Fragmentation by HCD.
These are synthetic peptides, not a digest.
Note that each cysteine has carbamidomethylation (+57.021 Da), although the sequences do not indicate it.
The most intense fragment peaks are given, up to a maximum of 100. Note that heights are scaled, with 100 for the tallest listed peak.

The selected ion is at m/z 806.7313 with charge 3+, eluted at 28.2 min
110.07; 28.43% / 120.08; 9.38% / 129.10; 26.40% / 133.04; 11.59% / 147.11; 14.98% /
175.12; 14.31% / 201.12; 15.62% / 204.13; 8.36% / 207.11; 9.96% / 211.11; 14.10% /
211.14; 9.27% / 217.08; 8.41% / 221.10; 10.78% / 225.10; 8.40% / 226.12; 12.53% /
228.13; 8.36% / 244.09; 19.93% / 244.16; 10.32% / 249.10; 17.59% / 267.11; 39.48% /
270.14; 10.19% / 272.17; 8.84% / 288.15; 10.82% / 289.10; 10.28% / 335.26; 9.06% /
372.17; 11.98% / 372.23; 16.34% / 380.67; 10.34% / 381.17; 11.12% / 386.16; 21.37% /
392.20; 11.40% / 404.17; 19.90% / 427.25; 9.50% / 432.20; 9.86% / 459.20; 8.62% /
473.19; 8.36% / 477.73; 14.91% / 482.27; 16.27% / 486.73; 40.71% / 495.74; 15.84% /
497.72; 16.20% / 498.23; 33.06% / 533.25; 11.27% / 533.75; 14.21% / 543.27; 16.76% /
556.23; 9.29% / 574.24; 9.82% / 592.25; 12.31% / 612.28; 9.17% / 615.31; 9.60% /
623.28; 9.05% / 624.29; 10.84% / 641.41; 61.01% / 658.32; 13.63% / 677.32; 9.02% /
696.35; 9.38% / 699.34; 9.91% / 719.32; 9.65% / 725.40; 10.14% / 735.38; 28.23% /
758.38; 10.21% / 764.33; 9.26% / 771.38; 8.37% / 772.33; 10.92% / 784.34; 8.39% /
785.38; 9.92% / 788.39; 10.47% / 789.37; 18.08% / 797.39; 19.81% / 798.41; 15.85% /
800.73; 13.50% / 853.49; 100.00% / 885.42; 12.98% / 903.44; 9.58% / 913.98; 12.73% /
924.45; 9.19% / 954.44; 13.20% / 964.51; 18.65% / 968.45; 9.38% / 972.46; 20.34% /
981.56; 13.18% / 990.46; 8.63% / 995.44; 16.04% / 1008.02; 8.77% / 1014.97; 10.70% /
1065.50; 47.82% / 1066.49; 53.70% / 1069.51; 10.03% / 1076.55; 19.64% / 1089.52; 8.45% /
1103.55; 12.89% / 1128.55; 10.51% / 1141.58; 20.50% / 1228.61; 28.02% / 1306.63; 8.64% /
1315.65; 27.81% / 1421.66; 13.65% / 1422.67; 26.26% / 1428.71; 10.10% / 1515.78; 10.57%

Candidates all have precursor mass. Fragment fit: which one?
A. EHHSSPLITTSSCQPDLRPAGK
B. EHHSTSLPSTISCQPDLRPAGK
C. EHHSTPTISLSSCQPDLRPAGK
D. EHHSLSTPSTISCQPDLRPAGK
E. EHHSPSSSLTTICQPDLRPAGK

Select C (EHHSTPTISLSSCQPDLRPAGK).

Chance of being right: 99%
Fragment ions: 147.11 [y1], 204.13 [y2], 372.23 [y4], 641.41 [y6], 853.49 [y8], 427.25 [y8++], 981.56 [y9], 1141.58 [y10], 1228.61 [y11], 1315.65 [y12], 658.32 [y12++], 1428.71 [y13], 1515.78 [y14], 758.38 [y14++], 913.98 [y17++], 964.51 [y18++], 1008.02 [y19++], 1076.55 [y20++], 267.11 [b2], 404.17 [b3], 592.25 [b5], 903.44 [b8], 990.46 [b9], 495.74 [b9++], 1103.55 [b10], 719.32 [b13++], 129.10 [y1-H2O], 482.27 [y9-H2O++], 249.10 [b2-H2O], 386.16 [b3-H2O], 473.19 [b4-H2O], 574.24 [b5-H2O], 772.33 [b7-H2O], 885.42 [b8-H2O], 972.46 [b9-H2O], 486.73 [b9-H2O++], 543.27 [b10-H2O++], 1014.97 [b18-H2O++], 800.73 [parent-H2O+++], 201.12 [internal IS], 225.10 [internal HS], 226.12 [internal QP], 270.14 [internal SLS-H2O], 288.15 [internal SLS], 289.10 [internal CQ], 110.07 [imm(H)], 133.04 [imm(C(cam))]